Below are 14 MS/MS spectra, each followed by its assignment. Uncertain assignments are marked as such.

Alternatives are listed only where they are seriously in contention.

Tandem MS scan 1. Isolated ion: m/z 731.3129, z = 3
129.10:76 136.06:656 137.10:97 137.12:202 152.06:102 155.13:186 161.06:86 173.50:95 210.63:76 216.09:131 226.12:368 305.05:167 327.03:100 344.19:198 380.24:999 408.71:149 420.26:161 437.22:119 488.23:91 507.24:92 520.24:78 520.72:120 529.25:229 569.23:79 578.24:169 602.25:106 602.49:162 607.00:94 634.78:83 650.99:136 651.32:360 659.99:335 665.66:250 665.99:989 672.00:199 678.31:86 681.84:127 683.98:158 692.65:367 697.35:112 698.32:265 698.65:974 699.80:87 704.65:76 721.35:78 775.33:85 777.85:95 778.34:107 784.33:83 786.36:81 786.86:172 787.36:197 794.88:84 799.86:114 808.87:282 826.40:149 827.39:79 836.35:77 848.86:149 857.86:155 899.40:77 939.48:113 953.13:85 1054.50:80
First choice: R[Label:13C(6)15N(4)]SR[Label:13C(6)15N(4)]PTS[Phospho]EGS[Phospho]DIESTEPQK[Label:13C(6)15N(2)] [75%] or R[Label:13C(6)15N(4)]SR[Label:13C(6)15N(4)]PT[Phospho]SEGS[Phospho]DIESTEPQK[Label:13C(6)15N(2)] [20%] or R[Label:13C(6)15N(4)]S[Phospho]R[Label:13C(6)15N(4)]PTSEGS[Phospho]DIESTEPQK[Label:13C(6)15N(2)] [5%]
Taxon: Homo sapiens
Fragment assignments (top candidate): 380.24 y3, 698.65 precursor-H3PO4^3, 137.12 y1-H2O, 344.19 b6-H3PO4^2, 155.13 y1, 578.24 b10-H3PO4^2, 420.26 b3, 857.86 b15-H3PO4^2, 408.71 b7-H3PO4^2, 826.40 y7, 520.72 b9-H3PO4^2, 437.22 b8-H3PO4^2, 939.48 y8, 697.35 y6, 602.25 y10-H2O^2, 634.78 b11-H3PO4^2, 1054.50 y9, 827.39 y7 iso1, 210.63 b3^2

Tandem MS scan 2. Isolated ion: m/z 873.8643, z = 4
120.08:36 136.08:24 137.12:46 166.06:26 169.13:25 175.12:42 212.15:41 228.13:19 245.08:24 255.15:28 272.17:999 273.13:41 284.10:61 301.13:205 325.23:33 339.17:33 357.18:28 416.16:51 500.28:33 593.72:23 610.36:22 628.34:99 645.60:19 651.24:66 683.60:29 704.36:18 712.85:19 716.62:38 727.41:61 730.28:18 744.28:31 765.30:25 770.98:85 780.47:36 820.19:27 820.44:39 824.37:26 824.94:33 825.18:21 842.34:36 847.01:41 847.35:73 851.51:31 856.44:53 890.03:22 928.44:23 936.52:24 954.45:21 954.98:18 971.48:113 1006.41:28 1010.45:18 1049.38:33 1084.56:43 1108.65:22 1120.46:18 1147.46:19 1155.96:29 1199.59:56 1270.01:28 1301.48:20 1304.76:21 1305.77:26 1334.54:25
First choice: YHDC[Carbamidomethyl]QFS[Phospho]EHDWPVHNNFDIDEVQLDPR [99%]
PTMs: carbamidomethylation on C4 and phosphorylation on S7 | Taxon: Homo sapiens
Fragment assignments: 272.17 y2, 301.13 b2, 971.48 y8, 628.34 y5, 651.24 b10-H3PO4^2, 727.41 y6, 1199.59 y10, 856.44 y7, 416.16 b3, 1084.56 y9, 175.12 y1, 273.13 a2, 120.08 immonium F, 842.34 b13-H3PO4^2, 500.28 y4, 1049.38 b8-H3PO4, 339.17 int(EVQ-H2O), 744.28 b11-H3PO4^2, 1155.96 b18-H3PO4^2, 255.15 y2-NH3, 1270.01 b20-H3PO4^2, 357.18 int(EVQ), 1334.54 b21-H3PO4^2, 245.08 int(DE), 136.08 immonium Y, 593.72 b9-H3PO4^2, 954.45 y16^2, 1301.48 b10-H3PO4, 228.13 int(VQ)

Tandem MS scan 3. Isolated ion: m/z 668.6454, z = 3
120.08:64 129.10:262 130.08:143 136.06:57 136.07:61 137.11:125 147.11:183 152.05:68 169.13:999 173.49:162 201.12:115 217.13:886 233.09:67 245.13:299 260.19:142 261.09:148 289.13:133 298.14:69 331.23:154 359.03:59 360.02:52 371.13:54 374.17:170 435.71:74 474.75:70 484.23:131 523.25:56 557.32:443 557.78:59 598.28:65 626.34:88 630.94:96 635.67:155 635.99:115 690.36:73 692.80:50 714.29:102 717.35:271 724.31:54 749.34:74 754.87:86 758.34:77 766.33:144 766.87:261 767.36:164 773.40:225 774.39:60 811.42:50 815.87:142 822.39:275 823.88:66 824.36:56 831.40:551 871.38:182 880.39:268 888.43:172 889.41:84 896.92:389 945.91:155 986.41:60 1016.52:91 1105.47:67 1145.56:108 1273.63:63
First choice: LMEVC[Carbamidomethyl]KEKDFS[Phospho]PEALK [99%]
PTMs: carbamidomethylation on C5 and phosphorylation on S11 | Taxon: Homo sapiens
Fragment assignments: 217.13 a2, 831.40 y14-H3PO4^2, 557.32 y5, 896.92 y15-H3PO4^2, 245.13 b2, 717.35 y12-H3PO4^2, 880.39 y14^2, 129.10 y1-H2O, 766.87 y13-H3PO4^2, 773.40 y7-H3PO4, 147.11 y1, 871.38 y7, 888.43 y8-H3PO4, 374.17 b3, 767.36 y13-H3PO4^2 iso1, 945.91 y15^2, 331.23 y3, 261.09 int(ME), 766.33 y12^2, 130.08 y1-NH3, 260.19 y2, 815.87 y13^2, 289.13 int(C[Carbamidomethyl]K), 1145.56 y10-H3PO4, 630.94 y15^3, 1016.52 y9-H3PO4, 626.34 y6-H3PO4, 298.14 int(PEA), 233.09 int(ME-CO), 823.88 b14-H3PO4^2, 120.08 immonium F, 986.41 y8, 724.31 y6

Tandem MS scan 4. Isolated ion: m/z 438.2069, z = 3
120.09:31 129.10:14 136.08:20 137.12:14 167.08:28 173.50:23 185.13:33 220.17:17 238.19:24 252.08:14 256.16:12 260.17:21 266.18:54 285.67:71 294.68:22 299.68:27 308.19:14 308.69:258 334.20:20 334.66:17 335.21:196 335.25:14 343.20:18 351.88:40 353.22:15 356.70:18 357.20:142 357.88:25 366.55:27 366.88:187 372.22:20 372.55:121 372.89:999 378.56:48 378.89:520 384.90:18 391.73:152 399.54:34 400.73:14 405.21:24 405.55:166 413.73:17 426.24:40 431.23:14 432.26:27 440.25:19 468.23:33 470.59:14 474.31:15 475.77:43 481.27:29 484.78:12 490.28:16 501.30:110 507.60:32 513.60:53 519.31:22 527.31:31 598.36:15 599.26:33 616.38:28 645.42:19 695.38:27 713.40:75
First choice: R[Label:13C(6)15N(4)]VS[Phospho]PS[Phospho]PPR[Label:13C(6)15N(4)]AR[Label:13C(6)15N(4)] [99%]
PTMs: a heavy SILAC label on R1, phosphorylation on S3, phosphorylation on S5, a heavy SILAC label on R8 and a heavy SILAC label on R10 | Taxon: Homo sapiens
Fragment assignments: 308.69 y5^2, 335.21 b3-H3PO4, 405.55 precursor-H3PO4^3, 391.73 y7-H3PO4^2, 266.18 b2, 599.26 b5-H3PO4, 185.13 y1, 616.38 y5, 432.26 b4-H3PO4, 238.19 a2, 260.17 y4^2, 343.20 y6-H3PO4^2, 256.16 y2

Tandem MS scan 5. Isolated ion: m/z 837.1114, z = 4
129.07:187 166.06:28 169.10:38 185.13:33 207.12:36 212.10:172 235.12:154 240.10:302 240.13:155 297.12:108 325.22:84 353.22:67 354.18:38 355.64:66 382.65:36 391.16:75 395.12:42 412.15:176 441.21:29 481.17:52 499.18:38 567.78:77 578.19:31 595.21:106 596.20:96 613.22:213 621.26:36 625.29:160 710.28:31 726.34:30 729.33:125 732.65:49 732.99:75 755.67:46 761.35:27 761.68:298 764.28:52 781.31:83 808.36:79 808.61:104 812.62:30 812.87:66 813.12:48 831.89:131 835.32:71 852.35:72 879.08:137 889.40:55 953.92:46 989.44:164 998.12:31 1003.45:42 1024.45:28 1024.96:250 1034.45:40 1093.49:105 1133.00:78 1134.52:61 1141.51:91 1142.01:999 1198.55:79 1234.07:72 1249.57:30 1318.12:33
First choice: [Acetyl]-S[Phospho]QGDSNPAAIPHAAEDIQGDDR[Label:13C(6)15N(4)]WMSQHNR[Label:13C(6)15N(4)] [98%]
PTMs: acetylation on the N-terminus, phosphorylation on S1, a heavy SILAC label on R22 and a heavy SILAC label on R29 | Taxon: Homo sapiens
Fragment assignments: 1142.01 y19^2, 240.10 b2-H3PO4, 761.68 y19^3, 1024.96 y17^2, 613.22 b6-H3PO4, 412.15 b4-H3PO4, 212.10 int(NP), 989.44 y16^2, 625.29 y9^2, 240.13 int(PAA), 235.12 int(PH), 879.08 y23^3, 831.89 y13^2, 729.33 y18^3, 297.12 b3-H3PO4, 1093.49 y18^2, 781.31 b8-H3PO4, 1198.55 y20^2, 1133.00 y19-H2O^2, 567.78 y8^2, 1234.07 y21^2, 852.35 b9-H3PO4, 353.22 int(PAAI), 812.87 precursor-H3PO4^4 iso1, 889.40 y14^2, 813.12 precursor-H3PO4^4 iso2, 953.92 y15^2, 1003.45 y27^3, 169.10 int(PA), 499.18 b5-H3PO4, 354.18 int(NPAA), 207.12 int(PH-CO), 621.26 int(PHAAED), 185.13 y1, 1318.12 y23^2, 710.28 b7-H3PO4, 812.62 precursor-H3PO4^4, 1249.57 y9

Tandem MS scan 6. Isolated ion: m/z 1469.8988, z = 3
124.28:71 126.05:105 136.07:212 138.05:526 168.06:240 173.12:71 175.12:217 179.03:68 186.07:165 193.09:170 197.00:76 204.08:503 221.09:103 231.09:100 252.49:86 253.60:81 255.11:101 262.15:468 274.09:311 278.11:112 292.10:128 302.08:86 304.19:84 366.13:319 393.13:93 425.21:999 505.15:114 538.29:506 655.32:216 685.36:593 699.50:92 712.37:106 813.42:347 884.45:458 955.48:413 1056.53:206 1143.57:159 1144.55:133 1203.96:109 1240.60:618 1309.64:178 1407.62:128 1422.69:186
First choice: no peptide assigned

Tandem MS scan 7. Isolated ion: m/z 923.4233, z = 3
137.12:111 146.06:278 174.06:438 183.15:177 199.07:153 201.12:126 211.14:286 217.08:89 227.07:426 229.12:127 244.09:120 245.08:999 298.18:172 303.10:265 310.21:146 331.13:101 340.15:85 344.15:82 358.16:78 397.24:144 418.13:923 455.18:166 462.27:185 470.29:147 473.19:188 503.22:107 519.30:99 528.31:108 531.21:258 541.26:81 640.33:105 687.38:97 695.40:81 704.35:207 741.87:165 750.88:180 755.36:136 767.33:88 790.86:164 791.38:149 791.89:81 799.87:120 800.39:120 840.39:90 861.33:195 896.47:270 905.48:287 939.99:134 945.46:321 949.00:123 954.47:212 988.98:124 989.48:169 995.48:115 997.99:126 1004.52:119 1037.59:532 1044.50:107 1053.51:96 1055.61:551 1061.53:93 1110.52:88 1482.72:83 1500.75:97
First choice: unidentified

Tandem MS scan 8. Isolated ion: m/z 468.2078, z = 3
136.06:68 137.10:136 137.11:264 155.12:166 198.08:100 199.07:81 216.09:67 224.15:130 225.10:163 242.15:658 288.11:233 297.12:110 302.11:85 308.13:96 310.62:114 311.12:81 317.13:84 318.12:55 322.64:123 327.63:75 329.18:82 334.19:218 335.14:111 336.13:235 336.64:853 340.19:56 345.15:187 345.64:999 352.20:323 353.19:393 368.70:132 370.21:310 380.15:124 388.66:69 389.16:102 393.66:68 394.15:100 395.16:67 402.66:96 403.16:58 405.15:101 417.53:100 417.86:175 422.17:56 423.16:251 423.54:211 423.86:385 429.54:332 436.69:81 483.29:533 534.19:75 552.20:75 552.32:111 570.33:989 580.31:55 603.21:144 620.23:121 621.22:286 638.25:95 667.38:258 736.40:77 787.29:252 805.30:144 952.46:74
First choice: QSHSES[Phospho]PSLQSK[Label:13C(6)15N(2)] [99%]
PTMs: phosphorylation on S6 and a heavy SILAC label on K12 | Taxon: Homo sapiens
Fragment assignments: 570.33 y5, 242.15 y2, 483.29 y4, 353.19 y3-NH3, 352.20 y3-H2O, 370.21 y3, 137.11 y1-H2O, 667.38 y6, 423.16 b4-NH3, 336.13 b3-NH3, 334.19 y6^2, 155.12 y1, 225.10 int(SH), 368.70 y7-H3PO4^2, 224.15 y2-H2O, 552.32 y5-H2O, 335.14 b3-H2O, 198.08 b2-H2O, 638.25 b6-H3PO4, 329.18 int(SLQ), 199.07 b2-NH3, 736.40 y7-H3PO4, 552.20 b5-NH3, 952.46 y9-H3PO4, 216.09 b2, 422.17 b4-H2O

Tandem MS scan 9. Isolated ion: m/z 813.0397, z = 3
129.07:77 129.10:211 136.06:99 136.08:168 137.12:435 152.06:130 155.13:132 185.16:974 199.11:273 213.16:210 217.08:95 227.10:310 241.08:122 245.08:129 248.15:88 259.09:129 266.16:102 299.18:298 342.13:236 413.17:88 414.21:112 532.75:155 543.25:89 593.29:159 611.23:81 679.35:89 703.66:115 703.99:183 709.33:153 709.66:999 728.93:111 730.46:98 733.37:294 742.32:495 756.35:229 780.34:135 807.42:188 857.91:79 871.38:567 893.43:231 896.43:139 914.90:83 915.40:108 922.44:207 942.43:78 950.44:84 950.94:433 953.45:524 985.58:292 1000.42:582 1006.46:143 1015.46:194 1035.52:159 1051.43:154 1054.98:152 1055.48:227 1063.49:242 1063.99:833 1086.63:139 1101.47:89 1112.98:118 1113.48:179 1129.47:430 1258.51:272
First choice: VIPEDAS[Phospho]ESEEK[Label:13C(6)15N(2)]LDQK[Label:13C(6)15N(2)]EDGSK[Label:13C(6)15N(2)] [55%] or VIPEDASES[Phospho]EEK[Label:13C(6)15N(2)]LDQK[Label:13C(6)15N(2)]EDGSK[Label:13C(6)15N(2)] [45%]
Taxon: Homo sapiens
Fragment assignments (top candidate): 185.16 a2, 1063.99 y19-H3PO4^2, 742.32 y19^3, 137.12 y1-H2O, 950.94 y17-H3PO4^2, 299.18 y3, 342.13 int(PED), 893.43 y16-H3PO4^2, 213.16 b2, 922.44 y8, 1015.46 y18-H3PO4^2, 807.42 y7, 1113.48 y19^2 iso1, 1035.52 y9, 155.13 y1, 1112.98 y19^2, 414.21 y4, 679.35 y6, 543.25 y5, 413.17 int(PEDA), 857.91 y15-H3PO4^2

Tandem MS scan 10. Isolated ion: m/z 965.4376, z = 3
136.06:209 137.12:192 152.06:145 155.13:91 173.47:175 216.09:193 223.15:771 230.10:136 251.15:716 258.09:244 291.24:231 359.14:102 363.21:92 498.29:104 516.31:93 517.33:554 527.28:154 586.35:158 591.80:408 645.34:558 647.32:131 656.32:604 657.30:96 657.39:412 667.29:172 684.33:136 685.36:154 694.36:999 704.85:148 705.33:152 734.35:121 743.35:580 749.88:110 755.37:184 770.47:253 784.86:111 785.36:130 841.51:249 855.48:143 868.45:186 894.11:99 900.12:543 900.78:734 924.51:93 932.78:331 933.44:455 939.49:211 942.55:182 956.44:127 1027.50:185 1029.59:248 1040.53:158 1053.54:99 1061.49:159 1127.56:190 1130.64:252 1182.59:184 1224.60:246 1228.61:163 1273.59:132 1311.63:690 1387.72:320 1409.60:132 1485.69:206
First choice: HIK[Label:13C(6)15N(2)]EEPLS[Phospho]EEEPC[Carbamidomethyl]TSTAIAS[Phospho]PEK[Label:13C(6)15N(2)]K[Label:13C(6)15N(2)] [99%]
PTMs: a heavy SILAC label on K3, phosphorylation on S8, carbamidomethylation on C13, phosphorylation on S20, a heavy SILAC label on K23 and a heavy SILAC label on K24 | Taxon: Homo sapiens
Fragment assignments: 694.36 y13-H3PO4^2, 223.15 a2, 251.15 b2, 1311.63 b11-H3PO4, 656.32 b11-H3PO4^2, 743.35 y13^2, 645.34 b5, 517.33 y4, 657.39 y6-H3PO4, 591.80 b10-H3PO4^2, 932.78 precursor-H3PO4^3, 1387.72 y13-H3PO4, 770.47 y7-H3PO4, 1130.64 y11-H3PO4, 841.51 y8-H3PO4, 1029.59 y10-H3PO4, 258.09 int(PC[Carbamidomethyl]), 291.24 y2, 939.49 y8, 1485.69 y13, 137.12 y1-H2O, 1127.56 y10, 868.45 y7, 755.37 y6, 1182.59 b10-H3PO4, 942.55 y9-H3PO4, 1228.61 y11, 586.35 y5-H3PO4, 1040.53 y9, 527.28 b9-H3PO4^2, 704.85 b12-H3PO4^2, 855.48 b7, 230.10 int(PC[Carbamidomethyl]-CO), 684.33 y5, 1409.60 b11, 1273.59 y22-H3PO4^2, 785.36 b13-H3PO4^2 iso1, 734.35 y13-H2O^2, 784.86 b13-H3PO4^2, 498.29 b4-H2O, 359.14 int(PC[Carbamidomethyl]T), 1053.54 b9-H3PO4, 924.51 b8-H3PO4, 363.21 int(PEK[Label:13C(6)15N(2)]), 155.13 y1

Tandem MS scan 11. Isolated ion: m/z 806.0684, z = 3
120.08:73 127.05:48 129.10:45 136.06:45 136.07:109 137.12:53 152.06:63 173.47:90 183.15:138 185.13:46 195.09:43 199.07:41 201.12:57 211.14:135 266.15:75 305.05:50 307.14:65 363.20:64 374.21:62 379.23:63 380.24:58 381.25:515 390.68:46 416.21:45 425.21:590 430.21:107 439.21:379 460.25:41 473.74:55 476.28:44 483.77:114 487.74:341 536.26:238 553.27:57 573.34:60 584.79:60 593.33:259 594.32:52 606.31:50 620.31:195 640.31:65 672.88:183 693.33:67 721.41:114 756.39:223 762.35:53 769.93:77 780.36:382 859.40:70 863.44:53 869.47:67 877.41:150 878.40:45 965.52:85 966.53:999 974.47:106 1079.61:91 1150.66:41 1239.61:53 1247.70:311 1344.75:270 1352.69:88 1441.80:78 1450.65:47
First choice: HGLTSGSAS[Phospho]PPPPALPLYPDPVR[Label:13C(6)15N(4)] [95%]
PTMs: phosphorylation on S9 and a heavy SILAC label on R23 | Taxon: Homo sapiens
Fragment assignments: 966.53 y8, 381.25 y3, 780.36 b9-H3PO4, 439.21 b10-H3PO4^2, 487.74 b11-H3PO4^2, 1247.70 y11, 1344.75 y12, 593.33 y5, 536.26 b12-H3PO4^2, 756.39 y6, 620.31 b14-H3PO4^2, 672.88 y12^2, 877.41 b10-H3PO4, 183.15 int(LP-CO), 211.14 int(LP), 483.77 y8^2, 721.41 y13^2, 136.07 immonium Y, 974.47 b11-H3PO4, 1079.61 y9, 1352.69 b15-H3PO4, 1441.80 y13, 769.93 y14^2, 266.15 int(PPA), 693.33 b8-H2O, 869.47 y7, 640.31 b7, 363.20 int(PPPA), 379.23 int(PPAL), 374.21 int(PLY), 584.79 b13-H3PO4^2, 573.34 int(PPPPAL), 553.27 b6, 863.44 b18-H3PO4^2, 1239.61 b14-H3PO4, 594.32 y5 iso1, 185.13 y1, 390.68 b9-H3PO4^2, 878.40 b10-H3PO4 iso1, 476.28 int(PPPAL), 195.09 b2, 460.25 int(PPPPA)

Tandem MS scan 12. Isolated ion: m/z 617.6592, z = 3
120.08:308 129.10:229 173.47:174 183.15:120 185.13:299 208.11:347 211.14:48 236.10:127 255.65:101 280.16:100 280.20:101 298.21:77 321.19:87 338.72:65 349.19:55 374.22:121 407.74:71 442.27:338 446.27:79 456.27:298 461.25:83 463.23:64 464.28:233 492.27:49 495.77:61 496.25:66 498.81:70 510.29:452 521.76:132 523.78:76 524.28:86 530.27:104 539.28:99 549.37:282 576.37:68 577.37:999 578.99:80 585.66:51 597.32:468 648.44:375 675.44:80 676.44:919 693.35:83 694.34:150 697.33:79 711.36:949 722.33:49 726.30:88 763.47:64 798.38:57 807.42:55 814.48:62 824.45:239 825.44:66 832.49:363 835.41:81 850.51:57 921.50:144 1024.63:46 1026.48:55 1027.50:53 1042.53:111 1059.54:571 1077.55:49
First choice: R[Label:13C(6)15N(4)]IPSIVSS[Phospho]PLNSPLDR[Label:13C(6)15N(4)] [98%]
PTMs: a heavy SILAC label on R1, phosphorylation on S8 and a heavy SILAC label on R16 | Taxon: Homo sapiens
Fragment assignments: 577.37 b5, 711.36 y6, 676.44 b6, 597.32 y5, 510.29 y4, 648.44 a6, 832.49 b8-H3PO4, 185.13 y1, 549.37 a5, 824.45 y7, 464.28 b4, 694.34 y12^2, 921.50 y8, 183.15 int(IP-CO), 255.65 y4^2, 280.20 b2, 539.28 y10-H3PO4^2, 693.35 y6-H2O, 461.25 y8^2, 446.27 b4-H2O, 825.44 y7 iso1, 338.72 b6^2, 763.47 b7, 495.77 y9-H3PO4^2, 807.42 y7-NH3, 1077.55 y10-H3PO4, 211.14 int(IP)

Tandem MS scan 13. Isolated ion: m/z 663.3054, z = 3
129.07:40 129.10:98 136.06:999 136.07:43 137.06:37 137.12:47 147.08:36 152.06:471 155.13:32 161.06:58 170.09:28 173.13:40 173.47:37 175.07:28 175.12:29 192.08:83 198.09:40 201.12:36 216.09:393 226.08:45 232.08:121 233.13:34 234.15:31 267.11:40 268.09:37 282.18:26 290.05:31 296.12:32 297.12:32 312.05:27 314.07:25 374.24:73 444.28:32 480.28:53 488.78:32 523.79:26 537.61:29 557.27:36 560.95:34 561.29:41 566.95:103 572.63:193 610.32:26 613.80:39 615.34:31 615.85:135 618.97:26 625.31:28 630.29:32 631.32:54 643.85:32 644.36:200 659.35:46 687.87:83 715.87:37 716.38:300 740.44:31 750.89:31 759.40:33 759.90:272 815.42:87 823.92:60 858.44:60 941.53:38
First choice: SSS[Phospho]QSGSGPSSPDSVLR[Label:13C(6)15N(4)]PR[Label:13C(6)15N(4)] [90%]
PTMs: phosphorylation on S3, a heavy SILAC label on R17 and a heavy SILAC label on R19 | Taxon: Homo sapiens
Fragment assignments: 716.38 y14^2, 759.90 y15^2, 644.36 y12^2, 615.85 y11^2, 815.42 y16-NH3^2, 687.87 y13^2, 374.24 y6^2, 858.44 y17-H3PO4^2, 823.92 y16^2, 480.28 y8^2, 147.08 a2, 750.89 y15-H2O^2, 175.07 b2, 282.18 y2

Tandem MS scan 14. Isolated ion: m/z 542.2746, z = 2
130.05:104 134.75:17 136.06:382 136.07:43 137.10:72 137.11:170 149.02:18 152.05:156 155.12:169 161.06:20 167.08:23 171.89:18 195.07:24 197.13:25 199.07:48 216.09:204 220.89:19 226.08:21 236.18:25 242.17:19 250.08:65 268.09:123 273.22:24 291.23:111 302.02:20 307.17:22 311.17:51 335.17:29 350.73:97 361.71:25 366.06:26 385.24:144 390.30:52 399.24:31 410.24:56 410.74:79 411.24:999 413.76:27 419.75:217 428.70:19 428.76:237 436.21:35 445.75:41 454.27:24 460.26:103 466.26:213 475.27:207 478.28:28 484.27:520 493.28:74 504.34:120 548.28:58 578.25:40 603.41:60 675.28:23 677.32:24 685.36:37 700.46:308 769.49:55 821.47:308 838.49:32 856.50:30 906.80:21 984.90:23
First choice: [Acetyl]-SSS[Phospho]PVNVK[Label:13C(6)15N(2)]K[Label:13C(6)15N(2)] [95%]
PTMs: acetylation on the N-terminus, phosphorylation on S3, a heavy SILAC label on K8 and a heavy SILAC label on K9 | Taxon: Homo sapiens
Fragment assignments: 700.46 y6, 428.76 y8-H3PO4^2, 137.11 y1-H2O, 155.12 y1, 385.24 y7-H3PO4^2, 504.34 y4, 291.23 y2, 130.05 b1, 350.73 y6^2, 493.28 precursor-H3PO4^2, 603.41 y5, 410.24 int(PVNV), 769.49 y7-H3PO4, 390.30 y3, 311.17 int(PVN), 199.07 b2-H2O, 856.50 y8-H3PO4, 366.06 b3-H2O, 273.22 y2-H2O

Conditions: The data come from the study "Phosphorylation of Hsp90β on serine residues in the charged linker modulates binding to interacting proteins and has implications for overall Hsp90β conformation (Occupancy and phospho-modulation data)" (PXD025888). The biological material was derived from Homo sapiens. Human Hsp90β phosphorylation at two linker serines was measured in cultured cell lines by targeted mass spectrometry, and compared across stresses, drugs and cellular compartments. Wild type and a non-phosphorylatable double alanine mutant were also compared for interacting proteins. Instrument: Orbitrap Fusion.